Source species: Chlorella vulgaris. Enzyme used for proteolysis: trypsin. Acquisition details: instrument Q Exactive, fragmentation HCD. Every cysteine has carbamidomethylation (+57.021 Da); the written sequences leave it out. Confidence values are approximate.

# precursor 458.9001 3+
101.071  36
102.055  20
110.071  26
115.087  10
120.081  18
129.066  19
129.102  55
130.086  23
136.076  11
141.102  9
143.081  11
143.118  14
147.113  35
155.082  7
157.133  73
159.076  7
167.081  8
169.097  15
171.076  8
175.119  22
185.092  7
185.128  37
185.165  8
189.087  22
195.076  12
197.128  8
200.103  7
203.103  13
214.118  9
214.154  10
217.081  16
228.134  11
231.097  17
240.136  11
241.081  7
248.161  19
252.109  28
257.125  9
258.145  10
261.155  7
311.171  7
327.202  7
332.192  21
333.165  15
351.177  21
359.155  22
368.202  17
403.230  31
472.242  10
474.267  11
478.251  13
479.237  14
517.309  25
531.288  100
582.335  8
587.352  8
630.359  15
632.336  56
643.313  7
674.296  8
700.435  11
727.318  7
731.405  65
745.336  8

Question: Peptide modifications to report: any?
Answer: No modification to report.

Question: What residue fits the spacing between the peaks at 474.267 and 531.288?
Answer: Peak-to-peak difference 57.021; matches glycine (G), residue mass 57.021.

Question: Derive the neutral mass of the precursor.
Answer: The value is 1373.678 Da, the product of (m/z − 1.00728) and 3.

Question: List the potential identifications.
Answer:
#1 TEQISDAVGAAGQK (confidence 0.99)

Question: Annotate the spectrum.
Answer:
  101.07 imm Q
  102.06 imm E
  129.10 y1-H2O
  130.09 y1-NH3
  147.11 y1
  200.10 int GAA
  203.10 a2
  228.13 int AVG
  231.10 b2
  257.13 int AGQ
  258.15 y2-NH3
  332.19 y3
  359.16 b3
  403.23 y4
  472.24 b4
  474.27 y5
  531.29 y6
  630.36 y7
  674.30 b6
  745.34 b7

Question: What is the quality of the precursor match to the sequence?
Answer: The theoretical m/z is 458.9002, which gives an error of -0.1 ppm.

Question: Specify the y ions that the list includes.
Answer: y1, y3, y4, y5, y6 and y7.